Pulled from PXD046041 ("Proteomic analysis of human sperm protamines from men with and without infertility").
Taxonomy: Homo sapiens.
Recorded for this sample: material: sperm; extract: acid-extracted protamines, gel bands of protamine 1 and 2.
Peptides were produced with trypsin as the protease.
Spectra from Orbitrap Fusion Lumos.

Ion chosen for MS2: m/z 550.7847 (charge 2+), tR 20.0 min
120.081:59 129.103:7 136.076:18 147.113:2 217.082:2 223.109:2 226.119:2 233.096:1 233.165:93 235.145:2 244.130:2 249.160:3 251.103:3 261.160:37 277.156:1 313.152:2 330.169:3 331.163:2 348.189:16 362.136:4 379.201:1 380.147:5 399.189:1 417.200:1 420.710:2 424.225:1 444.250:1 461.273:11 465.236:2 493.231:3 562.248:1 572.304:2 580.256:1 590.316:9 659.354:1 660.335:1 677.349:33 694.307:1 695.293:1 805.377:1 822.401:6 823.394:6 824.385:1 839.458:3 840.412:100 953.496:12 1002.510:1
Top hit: FLYSELSNK
Estimated probability: 0.99
Modifications: none; Theoretical neutral mass: 1099.5550 Da; Mass error: -0.1 ppm; Matched intensity: 94%; Backbone bonds with an ion: 8 of 8; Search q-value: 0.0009; Species: Homo sapiens; Precursor neutral mass: 1099.555 Da; Termini: one end was not made by the enzyme; Residues the ladder does not order: none
Ion assignments: 120.081 imm. F, 129.103 y1-18, 136.076 imm. Y, 147.113 y1, 217.082 internal SE, 223.109 internal YS-28, 233.165 a2, 244.130 y2-17, 249.160 internal LY-28, 251.103 internal YS, 261.160 b2, 277.156 internal LY, 330.169 y6-18^2, 331.163 y3-17, 348.189 y3, 362.136 internal YSE-18, 380.147 internal YSE, 417.200 internal SELS, 420.710 y7^2, 424.225 b3, 444.250 y4-17, 461.273 y4, 493.231 internal LYSE, 572.304 y5-18, 590.316 y5, 677.349 y6, 822.401 b7-18, 840.412 b7, 953.496 y8